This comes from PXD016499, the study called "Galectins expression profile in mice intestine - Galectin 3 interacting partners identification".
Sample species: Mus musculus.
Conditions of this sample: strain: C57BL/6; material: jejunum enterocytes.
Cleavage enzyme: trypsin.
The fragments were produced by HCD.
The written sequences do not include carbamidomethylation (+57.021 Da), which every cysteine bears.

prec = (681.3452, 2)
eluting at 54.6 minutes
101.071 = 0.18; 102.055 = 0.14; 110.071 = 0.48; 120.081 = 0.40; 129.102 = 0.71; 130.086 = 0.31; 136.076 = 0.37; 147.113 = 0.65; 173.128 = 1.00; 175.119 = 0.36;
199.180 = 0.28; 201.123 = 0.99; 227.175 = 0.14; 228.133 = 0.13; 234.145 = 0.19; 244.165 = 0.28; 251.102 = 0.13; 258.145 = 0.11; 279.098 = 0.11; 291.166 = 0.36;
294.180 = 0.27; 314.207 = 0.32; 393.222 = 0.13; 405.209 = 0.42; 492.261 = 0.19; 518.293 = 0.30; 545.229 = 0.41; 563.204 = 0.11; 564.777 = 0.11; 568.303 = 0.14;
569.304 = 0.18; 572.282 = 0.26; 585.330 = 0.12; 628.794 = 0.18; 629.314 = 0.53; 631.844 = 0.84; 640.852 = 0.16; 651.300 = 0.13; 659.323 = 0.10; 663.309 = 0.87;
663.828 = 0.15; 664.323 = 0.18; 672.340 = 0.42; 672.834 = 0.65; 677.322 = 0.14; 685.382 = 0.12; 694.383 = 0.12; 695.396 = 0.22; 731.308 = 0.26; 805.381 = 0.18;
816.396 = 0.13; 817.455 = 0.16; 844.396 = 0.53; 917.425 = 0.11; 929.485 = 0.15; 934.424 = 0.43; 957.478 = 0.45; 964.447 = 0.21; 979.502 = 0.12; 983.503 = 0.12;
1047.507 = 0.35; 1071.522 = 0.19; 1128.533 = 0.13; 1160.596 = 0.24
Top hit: (+42.01)-RSGSDWILNGSK [65%]
Annotation:
101.071 = 0.18 none; 102.055 = 0.14 none; 110.071 = 0.48 none; 120.081 = 0.40 none; 129.102 = 0.71 y1-H2O; 130.086 = 0.31 y1-NH3; 136.076 = 0.37 none; 147.113 = 0.65 y1; 173.128 = 1.00 none; 175.119 = 0.36 none;
199.180 = 0.28 none; 201.123 = 0.99 none; 227.175 = 0.14 none; 228.133 = 0.13 none; 234.145 = 0.19 y2; 244.165 = 0.28 none; 251.102 = 0.13 none; 258.145 = 0.11 none; 279.098 = 0.11 none; 291.166 = 0.36 y3;
294.180 = 0.27 none; 314.207 = 0.32 none; 393.222 = 0.13 none; 405.209 = 0.42 y4; 492.261 = 0.19 none; 518.293 = 0.30 y5; 545.229 = 0.41 b5; 563.204 = 0.11 none; 564.777 = 0.11 b10^2+; 568.303 = 0.14 none;
569.304 = 0.18 none; 572.282 = 0.26 none; 585.330 = 0.12 none; 628.794 = 0.18 none; 629.314 = 0.53 none; 631.844 = 0.84 none; 640.852 = 0.16 none; 651.300 = 0.13 none; 659.323 = 0.10 none; 663.309 = 0.87 none;
663.828 = 0.15 none; 664.323 = 0.18 none; 672.340 = 0.42 p-H2O^2+; 672.834 = 0.65 p-NH3^2+; 677.322 = 0.14 none; 685.382 = 0.12 none; 694.383 = 0.12 none; 695.396 = 0.22 none; 731.308 = 0.26 b6; 805.381 = 0.18 none;
816.396 = 0.13 a7; 817.455 = 0.16 y7; 844.396 = 0.53 b7; 917.425 = 0.11 none; 929.485 = 0.15 a8; 934.424 = 0.43 none; 957.478 = 0.45 b8; 964.447 = 0.21 none; 979.502 = 0.12 none; 983.503 = 0.12 none;
1047.507 = 0.35 none; 1071.522 = 0.19 b9; 1128.533 = 0.13 b10; 1160.596 = 0.24 none